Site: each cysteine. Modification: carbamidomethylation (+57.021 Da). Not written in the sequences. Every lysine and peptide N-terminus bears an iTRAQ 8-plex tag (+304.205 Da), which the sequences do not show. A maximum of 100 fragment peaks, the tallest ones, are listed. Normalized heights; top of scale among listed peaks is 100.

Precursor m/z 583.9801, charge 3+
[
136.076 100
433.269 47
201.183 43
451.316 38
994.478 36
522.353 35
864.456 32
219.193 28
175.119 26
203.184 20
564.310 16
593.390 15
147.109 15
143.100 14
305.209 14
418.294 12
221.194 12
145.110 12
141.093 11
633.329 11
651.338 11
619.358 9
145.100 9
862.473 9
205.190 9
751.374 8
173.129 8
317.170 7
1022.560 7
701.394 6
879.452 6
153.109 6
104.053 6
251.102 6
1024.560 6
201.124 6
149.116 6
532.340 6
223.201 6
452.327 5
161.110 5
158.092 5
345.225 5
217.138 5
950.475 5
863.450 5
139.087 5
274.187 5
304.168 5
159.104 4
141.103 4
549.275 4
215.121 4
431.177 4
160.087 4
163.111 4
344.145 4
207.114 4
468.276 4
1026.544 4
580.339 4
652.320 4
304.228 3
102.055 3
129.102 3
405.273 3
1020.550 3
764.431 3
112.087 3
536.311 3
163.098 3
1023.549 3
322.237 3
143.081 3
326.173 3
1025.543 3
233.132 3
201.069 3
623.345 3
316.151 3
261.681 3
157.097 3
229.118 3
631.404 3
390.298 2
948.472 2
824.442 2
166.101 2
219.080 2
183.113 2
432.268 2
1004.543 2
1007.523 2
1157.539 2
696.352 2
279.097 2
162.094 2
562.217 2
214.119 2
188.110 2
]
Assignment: QMSLDDYAAK - confident
PTMs: only the fixed ones
Chemical formula: C62[13C]14H124N18[15N]2O24S
Calculated monoisotopic mass: 1748.9228 Da
Intensity explained: 42%
Bonds covered: 9 of 9
Species: Microcystis aeruginosa
Observed mass: 1748.918 Da
Annotation: 104.053 = imm M; 136.076 = imm Y; 261.681 = y2^2; 305.209 = tag ion; 316.151 = internal SLD; 344.145 = internal LDD; 405.273 = a1; 431.177 = internal SLDD; 433.269 = b1; 451.316 = y1; 522.353 = y2; 536.311 = a2; 564.310 = b2; 593.390 = y3; 623.345 = a3; 633.329 = b3-H2O; 651.338 = b3; 764.431 = b4; 879.452 = b5; 994.478 = b6; 1157.539 = b7

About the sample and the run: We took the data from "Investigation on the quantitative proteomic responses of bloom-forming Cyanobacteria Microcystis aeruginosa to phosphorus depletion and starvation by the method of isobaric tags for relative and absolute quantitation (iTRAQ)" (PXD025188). The sample derives from Microcystis aeruginosa. Sample conditions: strain: FACHB-905; material: cells; medium: BG-11 with varied phosphorus; time: 7 days; mixed conditions: phosphorus 5.4 mg/L (2 replicates), 0.054 mg/L (3 replicates), 0 mg/L (3 replicates); fraction: SCX fraction 6. The protease used was trypsin. Fragmentation was carried out by HCD, with Q Exactive HF as the instrument.